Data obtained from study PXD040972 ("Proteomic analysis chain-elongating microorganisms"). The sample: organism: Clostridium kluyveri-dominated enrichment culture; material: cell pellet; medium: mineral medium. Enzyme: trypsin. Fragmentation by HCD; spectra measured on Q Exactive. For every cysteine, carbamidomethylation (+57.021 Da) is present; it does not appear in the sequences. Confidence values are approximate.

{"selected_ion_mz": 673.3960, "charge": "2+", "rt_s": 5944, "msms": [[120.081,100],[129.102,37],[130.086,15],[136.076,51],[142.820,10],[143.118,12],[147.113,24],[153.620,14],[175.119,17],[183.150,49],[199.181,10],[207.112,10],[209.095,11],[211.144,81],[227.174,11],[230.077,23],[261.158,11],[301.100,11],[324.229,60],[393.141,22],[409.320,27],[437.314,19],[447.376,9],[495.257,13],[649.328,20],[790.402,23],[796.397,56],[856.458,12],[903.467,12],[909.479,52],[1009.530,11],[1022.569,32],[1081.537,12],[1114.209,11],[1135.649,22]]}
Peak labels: 120.081 [imm F], 175.119 [y(1)], 183.150 [a(2)], 199.181 [int LI-CO], 211.144 [b(2)], 227.174 [int LI], 261.158 [int IF], 324.229 [b(3)], 409.320 [a(4)], 437.314 [b(4)], 649.328 [y(7)], 796.397 [y(8)], 909.479 [y(9)], 1022.569 [y(10)], 1135.649 [y(11)]
Candidate sequences:
1) LPLIIFTTSGGAR: high, 99%
Modified residues: none; Molecular formula: C62H104N16O17; Calculated monoisotopic mass: 1344.7765 Da; Share of listed intensity explained: 62%; Bond coverage: 6 of 12; Precursor neutral mass: 1344.777 Da